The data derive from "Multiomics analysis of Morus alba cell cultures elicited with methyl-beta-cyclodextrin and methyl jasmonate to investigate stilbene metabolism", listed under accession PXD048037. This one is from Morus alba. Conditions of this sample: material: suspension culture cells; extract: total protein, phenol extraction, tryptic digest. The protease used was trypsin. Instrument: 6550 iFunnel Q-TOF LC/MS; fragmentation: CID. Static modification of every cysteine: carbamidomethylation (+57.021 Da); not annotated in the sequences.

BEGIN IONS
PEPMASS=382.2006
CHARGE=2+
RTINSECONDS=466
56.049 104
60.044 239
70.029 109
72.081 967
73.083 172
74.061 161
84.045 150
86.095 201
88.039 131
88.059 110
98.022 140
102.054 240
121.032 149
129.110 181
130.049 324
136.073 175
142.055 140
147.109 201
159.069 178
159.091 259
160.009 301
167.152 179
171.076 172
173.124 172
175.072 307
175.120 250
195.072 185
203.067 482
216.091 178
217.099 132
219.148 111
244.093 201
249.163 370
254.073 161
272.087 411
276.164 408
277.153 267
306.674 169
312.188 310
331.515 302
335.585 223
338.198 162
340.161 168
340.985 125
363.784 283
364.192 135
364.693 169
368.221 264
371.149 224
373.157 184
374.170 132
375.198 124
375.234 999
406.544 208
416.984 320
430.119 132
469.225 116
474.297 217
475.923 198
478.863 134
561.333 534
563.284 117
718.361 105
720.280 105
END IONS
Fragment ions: y1 +R 175.120; y2 +T 276.164; y3 +V 375.234; y4 +V 474.297; y5 +S 561.333; b2 +DS 203.067; b3-H2O 272.087; b4-H2O 371.149; a1 88.039; a2 175.072; imm. S 60.044; imm. V 72.081; imm. T 74.061; imm. V isotope 73.083
Match: DSSVVTR (prob. 99%)
PTMs: none; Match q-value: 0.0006; Protein match: Fumarylacetoacetase (L484_013629, W9QM42); Position in protein: 322-328; Observed mass: 762.387 Da